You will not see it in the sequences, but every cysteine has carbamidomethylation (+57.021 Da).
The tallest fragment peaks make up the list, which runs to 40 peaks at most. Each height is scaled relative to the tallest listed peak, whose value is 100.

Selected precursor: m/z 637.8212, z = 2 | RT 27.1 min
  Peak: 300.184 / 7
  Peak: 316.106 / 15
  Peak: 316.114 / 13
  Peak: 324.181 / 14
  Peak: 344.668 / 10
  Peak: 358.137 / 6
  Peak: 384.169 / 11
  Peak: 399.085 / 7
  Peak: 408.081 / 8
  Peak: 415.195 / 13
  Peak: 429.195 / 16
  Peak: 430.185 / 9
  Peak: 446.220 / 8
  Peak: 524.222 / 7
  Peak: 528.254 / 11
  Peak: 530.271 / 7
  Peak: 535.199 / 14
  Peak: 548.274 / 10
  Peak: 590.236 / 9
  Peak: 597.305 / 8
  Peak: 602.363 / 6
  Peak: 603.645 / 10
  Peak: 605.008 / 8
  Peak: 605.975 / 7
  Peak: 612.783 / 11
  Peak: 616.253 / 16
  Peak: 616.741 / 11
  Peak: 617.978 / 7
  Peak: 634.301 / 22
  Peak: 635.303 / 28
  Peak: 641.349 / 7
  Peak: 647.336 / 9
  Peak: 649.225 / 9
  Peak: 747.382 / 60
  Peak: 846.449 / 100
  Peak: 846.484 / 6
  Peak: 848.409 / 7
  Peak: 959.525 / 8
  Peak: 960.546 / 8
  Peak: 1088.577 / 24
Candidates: {"GEEIVISTPDSK": "99%"}
Molecular formula: C54H91N13O22 | Calculated monoisotopic mass: 1273.6402 Da | Matched intensity: 47%
Marked peaks:
- b3, 316.11
- b4, 429.20
- y4, 446.22
- b5, 528.25
- y6, 634.30
- b6, 641.35
- y7, 747.38
- y8, 846.45
- y9, 959.53
- y10, 1088.58

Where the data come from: Protein cleavage by trypsin.